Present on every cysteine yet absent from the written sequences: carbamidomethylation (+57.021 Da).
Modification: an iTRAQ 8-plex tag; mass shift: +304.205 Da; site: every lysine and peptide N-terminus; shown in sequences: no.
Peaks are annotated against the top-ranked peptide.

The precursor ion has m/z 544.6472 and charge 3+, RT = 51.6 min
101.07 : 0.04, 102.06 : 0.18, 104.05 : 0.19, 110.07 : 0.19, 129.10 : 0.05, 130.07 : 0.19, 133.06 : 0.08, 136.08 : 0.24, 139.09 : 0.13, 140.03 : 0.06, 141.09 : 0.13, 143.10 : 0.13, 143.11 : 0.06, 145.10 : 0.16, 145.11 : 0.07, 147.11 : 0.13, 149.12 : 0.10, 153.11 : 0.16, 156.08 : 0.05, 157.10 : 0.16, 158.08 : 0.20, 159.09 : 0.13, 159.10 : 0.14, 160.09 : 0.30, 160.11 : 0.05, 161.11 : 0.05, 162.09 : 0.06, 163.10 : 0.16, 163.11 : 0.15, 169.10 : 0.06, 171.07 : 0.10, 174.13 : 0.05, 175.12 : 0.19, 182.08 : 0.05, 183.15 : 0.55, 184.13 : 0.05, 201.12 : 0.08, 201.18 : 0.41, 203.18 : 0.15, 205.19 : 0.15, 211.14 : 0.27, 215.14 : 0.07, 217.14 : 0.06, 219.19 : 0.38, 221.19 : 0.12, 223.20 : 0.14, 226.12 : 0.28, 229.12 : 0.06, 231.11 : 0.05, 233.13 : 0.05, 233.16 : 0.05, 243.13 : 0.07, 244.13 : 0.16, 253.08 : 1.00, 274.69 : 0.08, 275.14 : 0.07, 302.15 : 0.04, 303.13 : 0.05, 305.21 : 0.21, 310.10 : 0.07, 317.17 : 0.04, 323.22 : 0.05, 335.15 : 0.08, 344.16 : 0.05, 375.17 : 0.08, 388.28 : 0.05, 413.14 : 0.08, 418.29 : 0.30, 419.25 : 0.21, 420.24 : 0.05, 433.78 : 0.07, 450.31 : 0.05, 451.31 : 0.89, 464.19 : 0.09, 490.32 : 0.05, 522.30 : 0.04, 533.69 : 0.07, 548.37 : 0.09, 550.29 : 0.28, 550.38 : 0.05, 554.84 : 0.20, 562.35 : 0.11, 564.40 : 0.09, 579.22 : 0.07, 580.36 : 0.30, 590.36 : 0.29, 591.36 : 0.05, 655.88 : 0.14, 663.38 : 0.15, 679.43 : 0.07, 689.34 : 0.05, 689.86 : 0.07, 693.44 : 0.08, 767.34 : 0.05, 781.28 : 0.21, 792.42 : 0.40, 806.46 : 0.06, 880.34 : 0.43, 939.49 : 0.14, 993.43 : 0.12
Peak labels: 102.06 [Imm-E], 104.05 [Imm-M], 419.25 [b1], 451.31 [y1], 522.30 [a2], 550.29 [b2], 562.35 [y2-H2O], 580.36 [y2], 663.38 [b3], 693.44 [y3], 792.42 [b4], 939.49 [b5]
Peptide call: NMLEFLEK
Confidence: near certain, 99%
Competing matches: none found
Mods: only the fixed ones
Calculated mass: 1630.9214 Da
Bond coverage: 7 of 7
Protein: Dystonin (C7M84_001424, A0A423TTR8)
Protein positions: 2893-2900
Measured neutral mass: 1630.920 Da
Order taken from the database: none

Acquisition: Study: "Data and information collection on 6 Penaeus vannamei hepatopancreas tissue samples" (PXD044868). Biological source: Penaeus vannamei. The sample: material: hepatopancreas; treatment: white spot syndrome virus infection; time: 12 h post infection. Proteolytic enzyme: trypsin. The measurements were made on Q Exactive HF.